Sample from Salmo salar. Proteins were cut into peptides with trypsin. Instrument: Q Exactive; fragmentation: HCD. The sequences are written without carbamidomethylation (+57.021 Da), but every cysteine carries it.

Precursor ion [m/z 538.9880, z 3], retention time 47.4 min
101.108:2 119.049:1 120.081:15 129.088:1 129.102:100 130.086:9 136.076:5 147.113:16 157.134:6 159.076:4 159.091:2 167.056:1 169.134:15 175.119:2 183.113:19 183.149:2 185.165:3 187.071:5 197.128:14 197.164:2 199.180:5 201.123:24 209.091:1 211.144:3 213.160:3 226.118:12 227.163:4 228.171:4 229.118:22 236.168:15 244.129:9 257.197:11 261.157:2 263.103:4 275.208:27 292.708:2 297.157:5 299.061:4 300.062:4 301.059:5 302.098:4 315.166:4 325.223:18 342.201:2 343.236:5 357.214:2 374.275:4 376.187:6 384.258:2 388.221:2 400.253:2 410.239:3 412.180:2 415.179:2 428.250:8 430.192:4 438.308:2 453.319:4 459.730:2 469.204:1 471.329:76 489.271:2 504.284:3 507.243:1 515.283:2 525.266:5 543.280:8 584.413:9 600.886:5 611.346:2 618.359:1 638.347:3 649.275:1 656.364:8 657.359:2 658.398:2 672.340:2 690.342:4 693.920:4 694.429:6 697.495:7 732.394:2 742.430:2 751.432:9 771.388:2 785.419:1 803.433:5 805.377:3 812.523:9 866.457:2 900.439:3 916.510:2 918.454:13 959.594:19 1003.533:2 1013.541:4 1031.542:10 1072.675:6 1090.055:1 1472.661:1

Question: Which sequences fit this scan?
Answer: LDADKIFDLLPVKK, confident

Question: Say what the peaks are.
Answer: 129.10 [y(1)-18]; 471.33 [y(4)]; 275.21 [y(2)]; 201.12 [a(2)]; 229.12 [b(2)]; 959.59 [y(8)]; 325.22 [internal-PVK]; 147.11 [y(1)]; 120.08 [Imm-F]; 169.13 [internal-PV-28]; 236.17 [y(4)^2+]; 197.13 [internal-PV]; 918.45 [b(8)]; 257.20 [y(2)-18]; 1031.54 [b(9)]; 130.09 [y(1)-17]; 244.13 [internal-DK]; 584.41 [y(5)]; 751.43 [y(13)^2+]; 812.52 [y(7)]; 656.36 [b(6)]; 543.28 [b(5)]; 428.25 [internal-ADKI]; 697.50 [y(6)]; 376.19 [internal-IFD]; 1072.68 [y(9)]; 187.07 [internal-DA]; 803.43 [b(7)]; 525.27 [b(5)-18]; 600.89 [y(10)^2+]; 374.28 [y(3)]; 228.17 [internal-VK]; 693.92 [y(12)^2+]; 1013.54 [b(9)-18]; 430.19 [internal-DADK]; 315.17 [internal-ADK]; 302.10 [internal-DAD]; 263.10 [internal-FD]; 453.32 [y(4)-18]; 159.08 [internal-DA-28]; 638.35 [b(6)-18]; 504.28 [internal-DKIF]; 211.14 [internal-LP]; 900.44 [b(8)-18]; 658.40 [y(11)^2+]; 342.20 [internal-DLL]; 489.27 [internal-IFDL]; 183.15 [internal-LP-28]; 101.11 [Imm-K]; 261.16 [internal-IF]; 742.43 [y(13)-18^2+]; 415.18 [b(4)]; 459.73 [b(8)^2+]; 515.28 [a(5)]; 292.71 [y(5)^2+]; 438.31 [internal-LPVK]; 357.21 [internal-DKI]; 785.42 [b(7)-18]

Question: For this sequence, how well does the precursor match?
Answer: Taking 538.9870 as the calculated m/z, the error equals +1.8 ppm.